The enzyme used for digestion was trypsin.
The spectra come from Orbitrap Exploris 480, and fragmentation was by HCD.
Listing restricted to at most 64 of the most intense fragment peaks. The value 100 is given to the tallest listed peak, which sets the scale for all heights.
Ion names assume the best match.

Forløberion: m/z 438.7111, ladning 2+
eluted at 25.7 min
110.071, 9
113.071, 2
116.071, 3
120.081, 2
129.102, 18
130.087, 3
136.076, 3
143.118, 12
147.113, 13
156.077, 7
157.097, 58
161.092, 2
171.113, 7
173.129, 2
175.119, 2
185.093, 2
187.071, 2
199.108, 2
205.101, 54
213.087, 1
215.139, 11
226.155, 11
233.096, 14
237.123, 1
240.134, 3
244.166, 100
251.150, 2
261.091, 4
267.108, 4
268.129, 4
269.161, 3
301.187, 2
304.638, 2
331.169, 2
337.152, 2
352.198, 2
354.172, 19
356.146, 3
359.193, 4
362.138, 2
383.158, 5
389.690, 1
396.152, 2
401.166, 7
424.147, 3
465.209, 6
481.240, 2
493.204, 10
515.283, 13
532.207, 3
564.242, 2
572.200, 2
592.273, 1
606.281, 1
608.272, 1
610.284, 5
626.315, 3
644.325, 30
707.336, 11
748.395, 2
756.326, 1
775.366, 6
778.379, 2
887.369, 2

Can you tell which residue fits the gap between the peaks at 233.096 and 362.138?
Peak-to-peak difference 129.042; matches glutamate (E), residue mass 129.043.

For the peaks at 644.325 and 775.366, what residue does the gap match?
The gap is 131.041, which matches methionine (M), residue mass 131.040.

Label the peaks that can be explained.
y1 +K (147.113); y2 +P (244.166); y3 +D (359.193); y5 +GV (515.283); y6 +E (644.325); y7 +M (775.366); b2 +TM (233.096); b3 +E (362.138); y1-H2O (129.102); y1-NH3 (130.087); y2-H2O (226.155); y6-H2O (626.315); a2 (205.101); GV internal (157.097); DP-CO internal (185.093); EG internal (187.071); DP internal (213.087); ME internal (261.091); EGVD internal (401.166)

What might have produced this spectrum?
TMEGVDPK
Certainty: almost certain

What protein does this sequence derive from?
Rab GDP dissociation inhibitor (gdi2, Q7ZVL9), residues 157 to 164.

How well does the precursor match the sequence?
The m/z calculates to 438.7102, so the error is +2.0 ppm.